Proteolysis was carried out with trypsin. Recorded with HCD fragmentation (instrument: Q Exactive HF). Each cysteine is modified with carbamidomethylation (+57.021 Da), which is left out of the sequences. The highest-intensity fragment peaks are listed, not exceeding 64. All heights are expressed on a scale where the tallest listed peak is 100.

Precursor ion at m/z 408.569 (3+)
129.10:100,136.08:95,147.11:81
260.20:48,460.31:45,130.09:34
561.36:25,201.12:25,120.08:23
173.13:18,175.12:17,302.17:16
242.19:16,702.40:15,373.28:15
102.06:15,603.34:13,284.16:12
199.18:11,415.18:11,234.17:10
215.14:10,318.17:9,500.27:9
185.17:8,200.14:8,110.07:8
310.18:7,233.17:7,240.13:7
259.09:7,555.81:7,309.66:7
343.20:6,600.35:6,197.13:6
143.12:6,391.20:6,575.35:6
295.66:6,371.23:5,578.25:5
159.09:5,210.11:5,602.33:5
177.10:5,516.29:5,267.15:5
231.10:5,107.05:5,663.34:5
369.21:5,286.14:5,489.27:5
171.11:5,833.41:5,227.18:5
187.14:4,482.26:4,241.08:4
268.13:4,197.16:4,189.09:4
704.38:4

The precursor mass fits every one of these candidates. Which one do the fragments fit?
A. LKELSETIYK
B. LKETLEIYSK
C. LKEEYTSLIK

Pick C, LKEEYTSLIK. b and y ions matched: 5 for A, 4 for B and 11 for C.

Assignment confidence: firm
Peak identities:
immonium E: 102.06
y1-H2O: 129.10
y1-NH3: 130.09
immonium Y: 136.08
y1: 147.11
int SL-CO: 173.13
y3(2+): 187.14
int TS: 189.09
int LI-CO: 199.18
int SL: 201.12
int LI: 227.18
int EE-CO: 231.10
int EE-H2O: 241.08
b2: 242.19
int EE: 259.09
y2: 260.20
int TSL-H2O: 284.16
int TSL: 302.17
b3: 371.23
y3: 373.28
y4: 460.31
b4-H2O: 482.26
b4: 500.27
y9(2+): 555.81
y5: 561.36
b5: 663.34
b7-H2O: 833.41